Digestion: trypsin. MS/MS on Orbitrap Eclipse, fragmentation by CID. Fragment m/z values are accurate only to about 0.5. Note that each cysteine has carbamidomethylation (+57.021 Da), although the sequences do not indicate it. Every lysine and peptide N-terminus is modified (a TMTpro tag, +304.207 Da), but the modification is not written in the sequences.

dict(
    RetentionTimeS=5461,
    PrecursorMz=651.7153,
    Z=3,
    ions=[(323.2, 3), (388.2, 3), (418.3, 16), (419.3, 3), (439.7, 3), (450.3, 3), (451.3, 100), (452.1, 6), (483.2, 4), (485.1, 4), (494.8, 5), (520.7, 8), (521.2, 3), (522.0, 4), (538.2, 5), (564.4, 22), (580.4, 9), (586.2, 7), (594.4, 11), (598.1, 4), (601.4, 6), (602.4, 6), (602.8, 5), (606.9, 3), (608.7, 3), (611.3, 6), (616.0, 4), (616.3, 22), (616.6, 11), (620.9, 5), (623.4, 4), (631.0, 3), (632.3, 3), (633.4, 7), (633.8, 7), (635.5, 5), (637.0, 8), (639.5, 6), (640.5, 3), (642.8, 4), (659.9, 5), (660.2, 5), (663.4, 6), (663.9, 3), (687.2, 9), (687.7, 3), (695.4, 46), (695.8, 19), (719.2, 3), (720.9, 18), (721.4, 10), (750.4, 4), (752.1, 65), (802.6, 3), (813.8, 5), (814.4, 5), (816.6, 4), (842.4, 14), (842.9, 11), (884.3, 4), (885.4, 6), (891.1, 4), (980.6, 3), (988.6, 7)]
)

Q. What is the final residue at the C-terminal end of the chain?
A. Lysine, symbol K.

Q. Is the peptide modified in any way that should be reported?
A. No modifications to list.

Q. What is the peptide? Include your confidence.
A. LIGVDWSQDALK
How sure: near certain, 99%
Alternatives: none

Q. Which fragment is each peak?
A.
y1	451.3
b11++	752.1
b10++	695.4
y2	564.4
b1	418.3
b6	988.6
y8++	633.8
y1 isotope	452.1
b8++	602.4
b9++	659.9
y3	635.5
b6++	494.8
y4	750.4
b1 isotope	419.3

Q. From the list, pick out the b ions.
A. b1, b6, b8, b9, b10 and b11.

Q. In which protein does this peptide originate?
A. SAM-dependent methyltransferase (KY5_2494, A0A291Q7D4), residues 77 to 88.

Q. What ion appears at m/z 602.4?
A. The ion at m/z 602.4 is b8++, corresponding to the first 8 residues (LIGVDWSQ), charge 2+.